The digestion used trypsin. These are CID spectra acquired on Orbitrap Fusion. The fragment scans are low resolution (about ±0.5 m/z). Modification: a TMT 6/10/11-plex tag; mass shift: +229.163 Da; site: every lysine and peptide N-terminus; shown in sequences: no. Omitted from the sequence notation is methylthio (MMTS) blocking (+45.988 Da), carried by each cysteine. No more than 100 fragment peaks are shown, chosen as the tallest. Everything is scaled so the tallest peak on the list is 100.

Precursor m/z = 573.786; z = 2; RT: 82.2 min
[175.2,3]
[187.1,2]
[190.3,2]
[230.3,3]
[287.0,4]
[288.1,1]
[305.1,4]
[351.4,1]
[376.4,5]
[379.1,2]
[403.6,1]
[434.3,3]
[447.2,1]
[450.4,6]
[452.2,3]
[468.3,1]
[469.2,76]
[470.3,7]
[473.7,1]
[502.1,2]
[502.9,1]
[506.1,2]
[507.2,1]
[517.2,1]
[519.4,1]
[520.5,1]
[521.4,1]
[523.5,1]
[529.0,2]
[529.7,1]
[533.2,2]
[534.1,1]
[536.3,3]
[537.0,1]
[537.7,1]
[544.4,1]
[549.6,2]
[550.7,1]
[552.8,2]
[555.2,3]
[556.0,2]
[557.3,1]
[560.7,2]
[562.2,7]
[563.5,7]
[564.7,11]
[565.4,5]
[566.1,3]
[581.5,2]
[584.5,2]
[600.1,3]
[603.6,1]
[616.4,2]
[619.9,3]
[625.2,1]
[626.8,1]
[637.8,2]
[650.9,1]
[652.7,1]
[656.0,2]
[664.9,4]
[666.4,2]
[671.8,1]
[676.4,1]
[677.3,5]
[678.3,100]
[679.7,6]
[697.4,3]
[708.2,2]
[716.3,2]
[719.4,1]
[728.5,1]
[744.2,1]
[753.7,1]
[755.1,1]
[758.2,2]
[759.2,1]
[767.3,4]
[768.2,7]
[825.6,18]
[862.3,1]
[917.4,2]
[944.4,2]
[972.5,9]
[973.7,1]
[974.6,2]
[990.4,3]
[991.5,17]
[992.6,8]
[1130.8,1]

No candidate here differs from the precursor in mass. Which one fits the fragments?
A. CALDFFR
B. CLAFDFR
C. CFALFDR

Candidate A. b and y ions with a match: 11 for A, 7 for B and 5 for C.

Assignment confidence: 99%
Annotation: y1 175.2 | y2-NH3 305.1 | b1 379.1 | b2 450.4 | y3-NH3 452.2 | y3 469.2 | y3 M+1 470.3 | b3 563.5 | parent-H2O^2 564.7 | b4 678.3 | y5 697.4 | b5 825.6 | b6 972.5 | b6 M+1 973.7